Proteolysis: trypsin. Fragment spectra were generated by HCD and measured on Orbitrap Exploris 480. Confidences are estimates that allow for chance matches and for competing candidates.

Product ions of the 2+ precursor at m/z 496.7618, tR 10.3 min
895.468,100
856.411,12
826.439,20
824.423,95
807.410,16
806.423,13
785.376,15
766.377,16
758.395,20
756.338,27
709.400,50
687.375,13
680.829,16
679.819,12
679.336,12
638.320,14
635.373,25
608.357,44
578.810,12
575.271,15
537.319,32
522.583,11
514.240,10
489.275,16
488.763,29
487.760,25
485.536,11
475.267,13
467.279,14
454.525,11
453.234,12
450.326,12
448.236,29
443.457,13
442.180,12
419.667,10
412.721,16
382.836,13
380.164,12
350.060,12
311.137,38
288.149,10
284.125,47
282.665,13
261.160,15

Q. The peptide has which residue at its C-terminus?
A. R (arginine).

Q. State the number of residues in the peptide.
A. It has 9 residues.

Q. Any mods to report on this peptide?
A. Nope.

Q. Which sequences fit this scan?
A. {"PADTAAYKR": "high, 99%"}

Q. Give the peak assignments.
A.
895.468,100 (y8)
856.411,12 (none)
826.439,20 (none)
824.423,95 (y7)
807.410,16 (y7-NH3)
806.423,13 (y7-H2O)
785.376,15 (none)
766.377,16 (none)
758.395,20 (none)
756.338,27 (none)
709.400,50 (y6)
687.375,13 (none)
680.829,16 (none)
679.819,12 (none)
679.336,12 (none)
638.320,14 (none)
635.373,25 (none)
608.357,44 (y5)
578.810,12 (none)
575.271,15 (none)
537.319,32 (y4)
522.583,11 (none)
514.240,10 (none)
489.275,16 (none)
488.763,29 (none)
487.760,25 (parent-H2O²⁺)
485.536,11 (none)
475.267,13 (none)
467.279,14 (none)
454.525,11 (none)
453.234,12 (none)
450.326,12 (none)
448.236,29 (y8²⁺)
443.457,13 (none)
442.180,12 (none)
419.667,10 (none)
412.721,16 (y7²⁺)
382.836,13 (none)
380.164,12 (none)
350.060,12 (none)
311.137,38 (none)
288.149,10 (none)
284.125,47 (b3)
282.665,13 (none)
261.160,15 (none)